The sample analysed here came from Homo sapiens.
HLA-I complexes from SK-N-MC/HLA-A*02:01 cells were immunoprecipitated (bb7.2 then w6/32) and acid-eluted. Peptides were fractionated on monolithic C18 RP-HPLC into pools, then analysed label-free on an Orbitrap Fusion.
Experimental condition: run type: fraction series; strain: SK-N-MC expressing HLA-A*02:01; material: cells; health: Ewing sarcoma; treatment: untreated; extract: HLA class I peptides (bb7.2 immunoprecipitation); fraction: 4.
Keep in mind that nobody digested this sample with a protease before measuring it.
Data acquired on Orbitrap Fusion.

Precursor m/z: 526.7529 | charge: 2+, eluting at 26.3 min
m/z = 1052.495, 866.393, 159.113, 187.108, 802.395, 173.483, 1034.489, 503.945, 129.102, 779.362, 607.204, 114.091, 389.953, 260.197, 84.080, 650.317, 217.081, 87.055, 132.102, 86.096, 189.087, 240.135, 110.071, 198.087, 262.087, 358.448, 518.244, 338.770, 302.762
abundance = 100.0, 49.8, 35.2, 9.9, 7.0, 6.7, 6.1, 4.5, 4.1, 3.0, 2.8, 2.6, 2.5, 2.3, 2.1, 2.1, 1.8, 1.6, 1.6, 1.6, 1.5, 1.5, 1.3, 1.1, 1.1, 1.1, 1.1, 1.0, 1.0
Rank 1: SVSEM[Oxidation]NEKL
Probability correct: 0.99
Modifications: oxidation on M5
Calculated monoisotopic mass: 1051.4856 Da
Precursor mass error: +5.4 ppm
Cleavages seen: 5 of 8
Organism: Homo sapiens
Order not shown by the fragments: S1-V2, M5-E7
What each peak is:
m/z 132.102: y1
m/z 260.197: y2
m/z 650.317: y5
m/z 779.362: y6
m/z 866.393: y7
m/z 187.108: b2
m/z 114.091: y1-H2O
m/z 802.395: y7-CH4SO
m/z 159.113: a2
m/z 1052.495: parent
m/z 189.087: int SE-CO
m/z 217.081: int SE
m/z 262.087: int M[Oxidation]N
m/z 84.080: immonium K-NH3
m/z 86.096: immonium L/I
m/z 87.055: immonium N